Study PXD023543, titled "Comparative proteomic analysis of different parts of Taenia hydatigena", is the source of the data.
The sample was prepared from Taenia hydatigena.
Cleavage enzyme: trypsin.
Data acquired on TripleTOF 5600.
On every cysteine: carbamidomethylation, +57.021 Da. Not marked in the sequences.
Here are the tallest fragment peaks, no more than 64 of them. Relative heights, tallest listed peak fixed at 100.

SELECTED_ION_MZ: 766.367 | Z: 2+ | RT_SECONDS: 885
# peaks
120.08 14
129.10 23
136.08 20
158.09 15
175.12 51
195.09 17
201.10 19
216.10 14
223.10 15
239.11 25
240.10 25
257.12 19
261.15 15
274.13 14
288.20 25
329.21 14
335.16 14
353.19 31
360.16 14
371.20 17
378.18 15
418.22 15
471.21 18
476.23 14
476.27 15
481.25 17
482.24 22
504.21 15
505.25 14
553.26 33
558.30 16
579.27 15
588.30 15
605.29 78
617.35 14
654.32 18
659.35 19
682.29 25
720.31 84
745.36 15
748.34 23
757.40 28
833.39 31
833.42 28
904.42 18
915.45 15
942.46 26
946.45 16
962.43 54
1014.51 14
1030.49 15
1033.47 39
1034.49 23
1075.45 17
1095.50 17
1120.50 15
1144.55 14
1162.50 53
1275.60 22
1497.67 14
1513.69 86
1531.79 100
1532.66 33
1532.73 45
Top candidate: QQLEAELDEVSDR
Est. probability: 90%
Chemical formula: C62H102N18O27
Theoretical neutral mass: 1530.7162 Da
Cleavages seen: 8 of 12
Precursor neutral mass: 1530.719 Da
Order taken from the database: E9-D12
Assigned peaks:
  158.09 y1-NH3
  175.12 y1
  239.11 b2-H2O
  240.10 b2-NH3
  257.12 b2
  360.16 y3-NH3
  553.26 b5-NH3
  605.29 y5
  682.29 b6-NH3
  720.31 y6
  833.39 y7
  962.43 y8
  1033.47 y9
  1162.50 y10
  1275.60 y11